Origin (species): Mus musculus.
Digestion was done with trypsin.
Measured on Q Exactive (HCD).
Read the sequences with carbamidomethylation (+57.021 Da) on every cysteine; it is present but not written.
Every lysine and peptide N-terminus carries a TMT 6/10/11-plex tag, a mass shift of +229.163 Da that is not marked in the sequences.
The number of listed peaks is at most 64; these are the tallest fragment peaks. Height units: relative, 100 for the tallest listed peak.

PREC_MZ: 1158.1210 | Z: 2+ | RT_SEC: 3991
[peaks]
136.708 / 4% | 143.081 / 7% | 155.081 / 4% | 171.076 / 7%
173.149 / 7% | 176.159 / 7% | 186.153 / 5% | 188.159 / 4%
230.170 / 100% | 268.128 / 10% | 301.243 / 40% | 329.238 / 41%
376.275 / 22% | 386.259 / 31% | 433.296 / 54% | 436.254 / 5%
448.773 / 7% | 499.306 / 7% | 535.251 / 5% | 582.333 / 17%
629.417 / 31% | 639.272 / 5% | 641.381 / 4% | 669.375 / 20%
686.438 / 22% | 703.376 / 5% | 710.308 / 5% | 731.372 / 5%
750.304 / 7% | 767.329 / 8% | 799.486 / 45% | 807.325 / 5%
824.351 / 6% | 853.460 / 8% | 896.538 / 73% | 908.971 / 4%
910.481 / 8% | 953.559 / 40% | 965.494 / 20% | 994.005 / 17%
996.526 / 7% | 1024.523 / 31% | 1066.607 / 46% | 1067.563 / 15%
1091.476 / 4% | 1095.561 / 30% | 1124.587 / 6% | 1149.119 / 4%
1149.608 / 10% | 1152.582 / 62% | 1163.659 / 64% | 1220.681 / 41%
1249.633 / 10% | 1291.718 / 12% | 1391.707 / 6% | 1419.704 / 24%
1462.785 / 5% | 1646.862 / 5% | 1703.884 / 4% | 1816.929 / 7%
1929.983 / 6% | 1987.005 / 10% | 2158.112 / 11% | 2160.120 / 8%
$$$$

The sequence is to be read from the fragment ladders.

A neutral mass of 2314.227 Da follows from the precursor at m/z 1158.1210 with charge 2+.

Stepping through the y ions from the C-terminus, beginning from water plus a proton (19.018):
y1 376.275: +357.257 = K(+229.16)
y2 433.296: +57.021 = G
y4 629.417: +196.121 = a gap that could be P + V
y5 686.438: +57.021 = G
y6 799.486: +113.048 = P(+15.99)
y7 896.538: +97.052 = P
y8 953.559: +57.021 = G
y9 1066.607: +113.048 = P(+15.99)
y10 1163.659: +97.052 = P
y11 1220.681: +57.022 = G
y12 1291.718: +71.037 = A
y14 1462.785: +171.067 = a gap that could be G + N
y16 1646.862: +184.077 = a gap that could be P + S
y17 1703.884: +57.022 = G
y18 1816.929: +113.045 = P(+15.99)
y19 1929.983: +113.054 = P(+15.99)
y20 1987.005: +57.022 = G
Step from the last y ion to MH+: 328.23 = V with the terminal +229.16

b series read N-terminus first; origin at a proton (1.007):
b1 329.238: +328.231 = V with the terminal +229.16
b2 386.259: +57.021 = G
b3 499.306: +113.047 = P(+15.99)
b ion 669.375: +170.069 = residues left unassigned
b ion 853.460: +184.085 = a gap that could be P + S
b ion 910.481: +57.021 = G
b ion 1024.523: +114.042 = N
b ion 1095.561: +71.038 = A
b ion 1152.582: +57.021 = G
b ion 1249.633: +97.051 = P
b ion 1419.704: +170.071 = residues left unassigned

The steps fix VGP[Oxidation]P[Oxidation]G[184.085 Da]GNAGPP[Oxidation]GPP[Oxidation]G[196.121 Da]GK, where a mass stands for residues that they leave open.

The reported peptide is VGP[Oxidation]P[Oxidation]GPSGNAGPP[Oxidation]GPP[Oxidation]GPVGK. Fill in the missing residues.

184.085 Da is PS, whose residues add up to 184.085.
196.121 Da is PV, whose residues add up to 196.121.
Whole peptide: calculated 2314.232 Da, measured 2314.227.

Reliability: 90%
Explained peaks: y1 +K (376.275); y2 +G (433.296); y4 +PV (629.417); y5 +G (686.438); y6 +P[Oxidation] (799.486); y7 +P (896.538); y8 +G (953.559); y9 +P[Oxidation] (1066.607); y10 +P (1163.659); y10^2 (582.333); y11 +G (1220.681); y12 +A (1291.718); y14 +GN (1462.785); y16 +PS (1646.862); y17 +G (1703.884); y18 +P[Oxidation] (1816.929); y18^2 (908.971); y19 +P[Oxidation] (1929.983); y19^2 (965.494); y20 +G (1987.005); y20^2 (994.005); b1 +V (329.238); b2 +G (386.259); b3 +P[Oxidation] (499.306); b5 +P[Oxidation]G (669.375); b7 +PS (853.460); b8 +G (910.481); b9 +N (1024.523); b10 +A (1095.561); b11 +G (1152.582); b12 +P (1249.633); b14 +P[Oxidation]G (1419.704); a1 (301.243); a5 (641.381); a9 (996.526); a10 (1067.563); a11 (1124.587); a14 (1391.707); precursor-H2O^2 (1149.119); precursor-NH3^2 (1149.608); int GP[Oxidation]-CO (143.081); int GP (155.081); int GP[Oxidation] (171.076); int P[Oxidation]GP (268.128); int PP[Oxidation]GPP[Oxidation]G (535.251); tag ion (230.170)